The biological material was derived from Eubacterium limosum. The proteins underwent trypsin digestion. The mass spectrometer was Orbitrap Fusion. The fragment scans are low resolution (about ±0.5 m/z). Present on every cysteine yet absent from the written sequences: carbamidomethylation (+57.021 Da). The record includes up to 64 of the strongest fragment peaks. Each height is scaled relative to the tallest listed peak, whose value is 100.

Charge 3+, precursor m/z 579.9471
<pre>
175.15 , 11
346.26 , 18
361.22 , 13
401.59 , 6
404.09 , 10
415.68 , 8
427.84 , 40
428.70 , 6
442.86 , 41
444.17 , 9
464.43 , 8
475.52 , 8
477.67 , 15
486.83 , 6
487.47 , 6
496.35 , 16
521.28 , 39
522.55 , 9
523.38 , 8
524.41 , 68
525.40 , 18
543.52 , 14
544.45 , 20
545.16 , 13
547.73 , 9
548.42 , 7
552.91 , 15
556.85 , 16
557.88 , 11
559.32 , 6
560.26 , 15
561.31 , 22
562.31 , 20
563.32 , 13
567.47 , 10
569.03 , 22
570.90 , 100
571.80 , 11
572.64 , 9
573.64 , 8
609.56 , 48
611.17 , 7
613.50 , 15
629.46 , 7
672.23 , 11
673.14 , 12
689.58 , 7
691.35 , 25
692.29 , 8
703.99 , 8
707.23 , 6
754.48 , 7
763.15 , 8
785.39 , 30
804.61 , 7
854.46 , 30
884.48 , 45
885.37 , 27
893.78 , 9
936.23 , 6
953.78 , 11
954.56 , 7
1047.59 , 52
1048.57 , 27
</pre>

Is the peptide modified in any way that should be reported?
None.

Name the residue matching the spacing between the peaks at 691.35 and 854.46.
The gap is 163.11, which matches tyrosine (Y), residue mass 163.06.

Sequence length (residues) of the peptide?
15 residues.

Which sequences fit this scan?
WADADIIVYIGCGER
Reliability: secure
Runners-up: n/a

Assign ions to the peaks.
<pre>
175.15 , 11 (y1)
346.26 , 18 (y6 2+)
361.22 , 13 (y3)
401.59 , 6 (?)
404.09 , 10 (?)
415.68 , 8 (?)
427.84 , 40 (y7 2+)
428.70 , 6 (?)
442.86 , 41 (b8 2+)
444.17 , 9 (b4)
464.43 , 8 (?)
475.52 , 8 (?)
477.67 , 15 (y8 2+)
486.83 , 6 (?)
487.47 , 6 (?)
496.35 , 16 (?)
521.28 , 39 (y4)
522.55 , 9 (?)
523.38 , 8 (?)
524.41 , 68 (b9 2+)
525.40 , 18 (?)
543.52 , 14 (?)
544.45 , 20 (?)
545.16 , 13 (?)
547.73 , 9 (?)
548.42 , 7 (?)
552.91 , 15 (?)
556.85 , 16 (?)
557.88 , 11 (?)
559.32 , 6 (b5)
560.26 , 15 (y5-H2O)
561.31 , 22 (y5-NH3)
562.31 , 20 (?)
563.32 , 13 (?)
567.47 , 10 (?)
569.03 , 22 (?)
570.90 , 100 (?)
571.80 , 11 (?)
572.64 , 9 (?)
573.64 , 8 (?)
609.56 , 48 (b11 2+)
611.17 , 7 (?)
613.50 , 15 (?)
629.46 , 7 (?)
672.23 , 11 (b6)
673.14 , 12 (?)
689.58 , 7 (b12 2+)
691.35 , 25 (y6)
692.29 , 8 (y6 isotope)
703.99 , 8 (?)
707.23 , 6 (?)
754.48 , 7 (?)
763.15 , 8 (?)
785.39 , 30 (b7)
804.61 , 7 (?)
854.46 , 30 (y7)
884.48 , 45 (b8)
885.37 , 27 (b8 isotope)
893.78 , 9 (?)
936.23 , 6 (?)
953.78 , 11 (?)
954.56 , 7 (?)
1047.59 , 52 (b9)
1048.57 , 27 (b9 isotope)
</pre>

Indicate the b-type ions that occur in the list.
b4, b5, b6, b7, b8, b9, b11 and b12.

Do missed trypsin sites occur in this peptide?
No missed sites.

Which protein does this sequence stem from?
V-type ATP synthase alpha chain (ntpA, A0A6N3H0K0), residues 258 to 272; the same sequence is also encoded elsewhere (other genes: 1).

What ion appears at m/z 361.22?
The signal at m/z 361.22 corresponds to y3, namely the last 3 residues (GER), charge 1+.